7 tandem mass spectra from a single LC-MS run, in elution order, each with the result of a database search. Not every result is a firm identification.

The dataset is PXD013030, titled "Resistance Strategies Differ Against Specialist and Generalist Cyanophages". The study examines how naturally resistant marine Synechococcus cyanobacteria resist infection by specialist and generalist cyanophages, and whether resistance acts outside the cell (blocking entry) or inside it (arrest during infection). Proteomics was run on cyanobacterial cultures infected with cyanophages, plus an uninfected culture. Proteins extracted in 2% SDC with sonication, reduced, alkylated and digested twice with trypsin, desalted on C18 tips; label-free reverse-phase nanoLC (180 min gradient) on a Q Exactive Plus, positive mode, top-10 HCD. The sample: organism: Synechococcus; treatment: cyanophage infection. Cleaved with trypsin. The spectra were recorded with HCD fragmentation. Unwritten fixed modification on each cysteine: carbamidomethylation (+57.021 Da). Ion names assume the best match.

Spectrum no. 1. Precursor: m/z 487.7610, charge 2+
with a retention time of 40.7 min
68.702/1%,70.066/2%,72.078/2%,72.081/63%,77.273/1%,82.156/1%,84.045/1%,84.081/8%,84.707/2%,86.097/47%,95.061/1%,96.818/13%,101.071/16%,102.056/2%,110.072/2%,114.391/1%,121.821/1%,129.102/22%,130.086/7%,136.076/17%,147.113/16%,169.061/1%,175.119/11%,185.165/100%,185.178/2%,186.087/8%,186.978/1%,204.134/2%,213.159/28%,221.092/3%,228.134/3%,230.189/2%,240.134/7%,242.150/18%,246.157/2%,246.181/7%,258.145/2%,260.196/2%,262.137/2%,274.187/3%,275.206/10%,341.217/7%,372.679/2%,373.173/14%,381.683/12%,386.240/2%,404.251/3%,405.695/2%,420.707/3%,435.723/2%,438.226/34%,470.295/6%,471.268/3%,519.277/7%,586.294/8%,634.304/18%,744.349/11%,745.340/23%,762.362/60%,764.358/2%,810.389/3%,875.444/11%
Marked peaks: 72.08 is imm(V), 84.05 is imm(E-H2O), 84.08 is imm(K-NH3), 86.10 is imm(L/I), 101.07 is imm(Q), 102.06 is imm(E), 129.10 is y1-H2O, 130.09 is y1-NH3, 147.11 is y1, 185.17 is a2, 213.16 is b2, 240.13 is internal-EK-H2O, 242.15 is internal-LQ, 258.15 is internal-EK, 275.21 is y2, 341.22 is b3, 372.68 is y6-H2O²⁺, 373.17 is y6-NH3²⁺, 381.68 is y6²⁺, 386.24 is y3-H2O, 404.25 is y3, 438.23 is y7²⁺, 519.28 is y4, 634.30 is y5, 744.35 is y6-H2O, 745.34 is y6-NH3, 762.36 is y6, 875.44 is y7
Proposed peptides: {"VLQDDEKK": "almost certain"}
Elemental formula: C41H71N11O16 | Precursor error: -0.6 ppm | Cleavages seen: 7 of 7

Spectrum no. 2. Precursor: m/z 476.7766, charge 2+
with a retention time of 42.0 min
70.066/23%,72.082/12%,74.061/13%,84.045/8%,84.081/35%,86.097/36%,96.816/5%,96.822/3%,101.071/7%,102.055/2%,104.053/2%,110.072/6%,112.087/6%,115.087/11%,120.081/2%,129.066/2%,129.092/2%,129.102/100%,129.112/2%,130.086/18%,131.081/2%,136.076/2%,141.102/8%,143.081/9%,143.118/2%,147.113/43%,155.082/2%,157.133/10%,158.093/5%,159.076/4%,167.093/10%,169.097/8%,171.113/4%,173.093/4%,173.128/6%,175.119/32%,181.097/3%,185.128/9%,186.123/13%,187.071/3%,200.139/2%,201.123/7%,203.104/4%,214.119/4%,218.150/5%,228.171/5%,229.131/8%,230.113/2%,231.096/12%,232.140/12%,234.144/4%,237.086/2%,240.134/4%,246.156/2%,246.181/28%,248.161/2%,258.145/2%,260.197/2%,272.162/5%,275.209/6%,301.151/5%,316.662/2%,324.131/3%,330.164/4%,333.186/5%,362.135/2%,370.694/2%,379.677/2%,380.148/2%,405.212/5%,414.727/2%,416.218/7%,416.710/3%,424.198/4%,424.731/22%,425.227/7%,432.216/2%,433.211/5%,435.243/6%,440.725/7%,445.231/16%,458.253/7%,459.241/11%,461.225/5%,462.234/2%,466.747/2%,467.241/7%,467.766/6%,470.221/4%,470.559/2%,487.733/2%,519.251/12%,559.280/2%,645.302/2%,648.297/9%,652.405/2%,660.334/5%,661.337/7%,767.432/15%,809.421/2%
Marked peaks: 74.06 is imm(T), 84.08 is imm(K-NH3), 86.10 is imm(L/I), 129.10 is y1-H2O, 130.09 is y1-NH3, 136.08 is imm(Y), 147.11 is y1, 169.10 is b2-NH3, 186.12 is b2, 275.21 is y2, 301.15 is b3, 652.41 is y5, 660.33 is b6-H2O, 767.43 is y6
Proposed peptides: {"GKDTYLKK": "more likely than not"}

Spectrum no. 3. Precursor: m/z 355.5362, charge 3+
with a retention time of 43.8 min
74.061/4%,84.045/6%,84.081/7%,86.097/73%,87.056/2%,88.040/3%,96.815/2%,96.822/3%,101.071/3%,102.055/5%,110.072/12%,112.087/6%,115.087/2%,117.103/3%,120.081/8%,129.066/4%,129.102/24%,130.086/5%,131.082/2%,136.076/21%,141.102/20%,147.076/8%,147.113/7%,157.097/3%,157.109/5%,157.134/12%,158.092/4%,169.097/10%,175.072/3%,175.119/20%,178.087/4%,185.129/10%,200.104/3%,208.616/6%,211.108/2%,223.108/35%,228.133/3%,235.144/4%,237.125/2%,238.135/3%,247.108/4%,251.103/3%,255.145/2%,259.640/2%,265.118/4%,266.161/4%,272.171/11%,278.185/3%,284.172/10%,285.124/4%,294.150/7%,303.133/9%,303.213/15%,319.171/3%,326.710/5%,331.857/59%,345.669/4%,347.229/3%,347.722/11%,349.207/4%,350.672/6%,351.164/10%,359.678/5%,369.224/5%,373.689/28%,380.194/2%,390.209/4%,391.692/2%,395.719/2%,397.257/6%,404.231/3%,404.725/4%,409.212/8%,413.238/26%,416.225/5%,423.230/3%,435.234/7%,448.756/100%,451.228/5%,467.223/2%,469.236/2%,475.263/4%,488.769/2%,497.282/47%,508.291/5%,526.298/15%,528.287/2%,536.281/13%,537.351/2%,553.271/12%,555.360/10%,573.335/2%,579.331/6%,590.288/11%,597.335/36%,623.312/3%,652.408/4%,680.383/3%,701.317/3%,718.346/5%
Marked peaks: 74.06 is imm(T), 84.05 is imm(Q-NH3), 101.07 is imm(Q), 112.09 is imm(R-NH3), 141.10 is a2, 157.11 is y1-H2O, 158.09 is y1-NH3, 169.10 is b2, 175.12 is y1, 255.15 is y2-NH3, 272.17 is y2, 331.86 is y9³⁺, 349.21 is y6²⁺, 351.16 is b4-NH3, 369.22 is y3, 404.23 is y7-H2O²⁺, 404.73 is y7-NH3²⁺, 413.24 is y7²⁺, 448.76 is y8²⁺, 451.23 is b5-H2O, 469.24 is b5, 488.77 is y9-NH3²⁺, 497.28 is y9²⁺, 579.33 is y5-NH3, 680.38 is y6-NH3
Proposed peptides: {"APAQTARPPR": "almost certain"}
Elemental formula: C45H77N17O13 | Precursor error: -1.8 ppm | Cleavages seen: 8 of 9

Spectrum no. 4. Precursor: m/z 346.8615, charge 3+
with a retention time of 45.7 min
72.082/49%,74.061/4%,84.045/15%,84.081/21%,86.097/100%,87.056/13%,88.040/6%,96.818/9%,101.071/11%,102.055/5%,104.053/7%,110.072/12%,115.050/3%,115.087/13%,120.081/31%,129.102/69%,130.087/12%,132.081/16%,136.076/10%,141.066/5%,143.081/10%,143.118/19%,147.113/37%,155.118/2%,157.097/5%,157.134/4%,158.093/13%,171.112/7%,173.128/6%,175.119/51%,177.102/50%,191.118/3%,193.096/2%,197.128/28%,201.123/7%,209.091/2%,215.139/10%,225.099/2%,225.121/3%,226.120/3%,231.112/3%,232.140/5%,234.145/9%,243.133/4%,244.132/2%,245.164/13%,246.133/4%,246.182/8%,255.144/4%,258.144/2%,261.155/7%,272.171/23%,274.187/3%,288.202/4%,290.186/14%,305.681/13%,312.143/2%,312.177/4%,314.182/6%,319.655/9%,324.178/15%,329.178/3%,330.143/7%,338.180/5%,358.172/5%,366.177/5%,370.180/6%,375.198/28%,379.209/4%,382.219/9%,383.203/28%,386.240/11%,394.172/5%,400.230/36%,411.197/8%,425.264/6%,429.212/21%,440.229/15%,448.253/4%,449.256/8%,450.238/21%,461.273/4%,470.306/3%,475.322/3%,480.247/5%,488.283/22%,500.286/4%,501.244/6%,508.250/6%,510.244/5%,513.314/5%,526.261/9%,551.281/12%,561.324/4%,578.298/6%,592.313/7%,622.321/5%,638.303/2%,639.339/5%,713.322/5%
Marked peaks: 84.05 is imm(Q-NH3), 84.08 is imm(K-NH3), 86.10 is imm(L/I), 88.04 is imm(D), 101.07 is imm(Q), 158.09 is y1-NH3, 175.12 is y1, 255.14 is y2-NH3, 272.17 is y2, 314.18 is b3, 375.20 is b7-H2O²⁺, 382.22 is y3-H2O, 383.20 is y3-NH3, 400.23 is y3, 411.20 is b4-H2O, 429.21 is b4, 508.25 is b5-H2O, 513.31 is y4, 526.26 is b5, 622.32 is b6-NH3, 639.34 is b6
Proposed peptides: {"KGQDPIQPR": "almost certain"}
Elemental formula: C44H75N15O14 | Precursor error: +0.8 ppm | Cleavages seen: 6 of 8

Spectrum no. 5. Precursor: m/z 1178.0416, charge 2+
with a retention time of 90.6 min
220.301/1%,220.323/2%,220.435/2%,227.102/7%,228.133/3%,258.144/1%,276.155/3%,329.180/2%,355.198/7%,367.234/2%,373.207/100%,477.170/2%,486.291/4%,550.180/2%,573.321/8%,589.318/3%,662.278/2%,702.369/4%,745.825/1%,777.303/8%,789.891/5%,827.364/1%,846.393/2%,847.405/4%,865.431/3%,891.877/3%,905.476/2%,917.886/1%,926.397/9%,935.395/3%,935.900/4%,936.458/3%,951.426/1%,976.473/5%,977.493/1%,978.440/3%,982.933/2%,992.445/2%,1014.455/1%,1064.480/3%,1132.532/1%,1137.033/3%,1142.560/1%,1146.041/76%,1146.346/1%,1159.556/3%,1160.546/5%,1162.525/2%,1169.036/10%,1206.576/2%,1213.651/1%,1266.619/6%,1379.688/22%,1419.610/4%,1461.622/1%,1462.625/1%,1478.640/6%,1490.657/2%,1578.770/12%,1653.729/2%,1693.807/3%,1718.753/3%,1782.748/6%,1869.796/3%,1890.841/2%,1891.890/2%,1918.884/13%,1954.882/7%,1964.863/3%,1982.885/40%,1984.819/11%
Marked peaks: 227.10 is internal-PE, 228.13 is b2, 258.14 is y2-H2O, 276.16 is y2, 329.18 is b3, 355.20 is y3-H2O, 373.21 is y3, 486.29 is y4, 573.32 is y5, 662.28 is b6, 702.37 is y6, 745.83 is b14²⁺, 777.30 is b7, 789.89 is y14²⁺, 827.36 is b15²⁺, 847.41 is y15²⁺, 865.43 is y7, 891.88 is b16²⁺, 926.40 is b17-H2O²⁺, 935.40 is b17²⁺, 935.90 is b17²⁺ isotope, 936.46 is y8, 978.44 is y17²⁺, 982.93 is b18-H2O²⁺, 1064.48 is y19²⁺, 1146.04 is prec-CH4SO²⁺, 1162.53 is b11, 1169.04 is prec-H2O²⁺, 1419.61 is b13, 1490.66 is b14, 1578.77 is y14, 1653.73 is b15, 1693.81 is y15, 1718.75 is b16-CH4SO, 1782.75 is b16, 1869.80 is b17, 1918.88 is b18-CH4SO, 1954.88 is a18, 1964.86 is b18-H2O, 1982.89 is b18
Proposed peptides: {"VQTAM[Oxidation]DDGATRQEAYESIPEK": "almost certain"}
Elemental formula: C97H155N27O39S | Precursor error: -0.4 ppm | Cleavages seen: 13 of 20

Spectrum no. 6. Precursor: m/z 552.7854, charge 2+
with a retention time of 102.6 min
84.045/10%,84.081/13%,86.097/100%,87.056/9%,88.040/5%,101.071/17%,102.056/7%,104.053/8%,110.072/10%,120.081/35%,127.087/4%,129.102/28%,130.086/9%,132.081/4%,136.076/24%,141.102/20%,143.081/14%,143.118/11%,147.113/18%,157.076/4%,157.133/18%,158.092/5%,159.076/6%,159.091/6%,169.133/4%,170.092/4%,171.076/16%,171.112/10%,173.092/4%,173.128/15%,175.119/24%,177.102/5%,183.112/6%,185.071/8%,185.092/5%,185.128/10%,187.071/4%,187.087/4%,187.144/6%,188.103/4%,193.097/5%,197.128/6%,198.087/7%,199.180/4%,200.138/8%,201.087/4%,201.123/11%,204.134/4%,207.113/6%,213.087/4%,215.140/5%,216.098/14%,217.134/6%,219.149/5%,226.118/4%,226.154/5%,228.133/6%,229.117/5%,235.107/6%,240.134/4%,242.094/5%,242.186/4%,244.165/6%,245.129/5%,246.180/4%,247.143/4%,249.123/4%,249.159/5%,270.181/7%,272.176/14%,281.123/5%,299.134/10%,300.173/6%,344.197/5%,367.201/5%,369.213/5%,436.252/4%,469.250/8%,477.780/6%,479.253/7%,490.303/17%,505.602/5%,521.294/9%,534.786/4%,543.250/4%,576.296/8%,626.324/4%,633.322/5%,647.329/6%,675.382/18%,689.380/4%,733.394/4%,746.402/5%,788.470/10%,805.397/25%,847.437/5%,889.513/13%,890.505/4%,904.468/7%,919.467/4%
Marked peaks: 86.10 is imm(L/I), 158.09 is y1-NH3, 159.09 is imm(W), 175.12 is y1, 272.18 is a2, 300.17 is b2, 576.30 is y5, 647.33 is y6, 805.40 is y8
Proposed peptides: {"LWGTAAVACR": "highly likely"}
Elemental formula: C48H77N15O13S | Precursor error: +1.5 ppm | Cleavages seen: 4 of 9

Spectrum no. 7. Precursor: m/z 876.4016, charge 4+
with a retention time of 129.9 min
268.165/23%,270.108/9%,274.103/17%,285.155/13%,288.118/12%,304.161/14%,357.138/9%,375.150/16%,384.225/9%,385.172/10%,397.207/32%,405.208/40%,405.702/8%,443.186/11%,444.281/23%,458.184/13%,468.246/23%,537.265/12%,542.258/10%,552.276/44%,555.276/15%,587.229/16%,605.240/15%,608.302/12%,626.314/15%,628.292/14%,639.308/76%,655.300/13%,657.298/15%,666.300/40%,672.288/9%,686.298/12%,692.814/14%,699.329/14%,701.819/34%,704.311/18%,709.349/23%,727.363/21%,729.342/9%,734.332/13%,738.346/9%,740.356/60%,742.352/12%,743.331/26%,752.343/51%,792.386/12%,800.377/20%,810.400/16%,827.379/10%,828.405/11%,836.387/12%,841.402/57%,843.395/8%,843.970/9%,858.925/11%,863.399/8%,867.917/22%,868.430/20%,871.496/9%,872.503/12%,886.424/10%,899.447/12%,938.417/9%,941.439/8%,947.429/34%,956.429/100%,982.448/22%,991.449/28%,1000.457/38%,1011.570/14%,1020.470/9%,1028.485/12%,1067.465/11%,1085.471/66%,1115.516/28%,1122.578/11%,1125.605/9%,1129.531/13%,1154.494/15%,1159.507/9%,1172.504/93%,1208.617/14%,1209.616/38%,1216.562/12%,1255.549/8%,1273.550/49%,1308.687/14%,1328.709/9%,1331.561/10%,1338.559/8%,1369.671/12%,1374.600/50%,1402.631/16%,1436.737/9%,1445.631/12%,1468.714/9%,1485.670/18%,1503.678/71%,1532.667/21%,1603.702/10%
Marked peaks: 268.17 is internal-PAV, 270.11 is internal-DAT-H2O, 274.10 is b3, 288.12 is internal-DAT, 304.16 is y2, 357.14 is b4-H2O, 375.15 is b4, 385.17 is internal-DPAT, 397.21 is internal-PAVE, 405.21 is y3, 458.18 is b5-H2O, 468.25 is internal-PAVEA, 552.28 is y4, 555.28 is internal-PAVEAS, 587.23 is b6-H2O, 605.24 is b6, 639.31 is y5, 657.30 is b13-H2O²⁺, 666.30 is b13²⁺, 686.30 is b7-H2O, 692.81 is b14-H2O²⁺, 701.82 is b14²⁺, 704.31 is b7, 740.36 is y6, 743.33 is b15-H2O²⁺, 752.34 is b15²⁺, 827.38 is b17-H2O²⁺, 836.39 is b17²⁺, 841.40 is y7, 938.42 is y8-H2O, 941.44 is b19-H2O²⁺, 947.43 is b9, 956.43 is y8, 991.45 is y19-H2O²⁺, 1000.46 is y19²⁺, 1020.47 is b21-H2O²⁺, 1067.47 is y9-H2O, 1085.47 is y9, 1115.52 is b11, 1154.49 is y10-H2O, 1172.50 is y10, 1216.56 is b12, 1255.55 is y11-H2O, 1273.55 is y11, 1374.60 is y12, 1402.63 is b14, 1445.63 is y13, 1485.67 is b15-H2O, 1503.68 is b15, 1532.67 is y14, 1603.70 is y15
Proposed peptides: {"SDATTEVKDPATDATPAVEASATTSEDTTSFTER": "almost certain"}
Elemental formula: C143H228N38O64 | Precursor error: +0.5 ppm | Cleavages seen: 25 of 33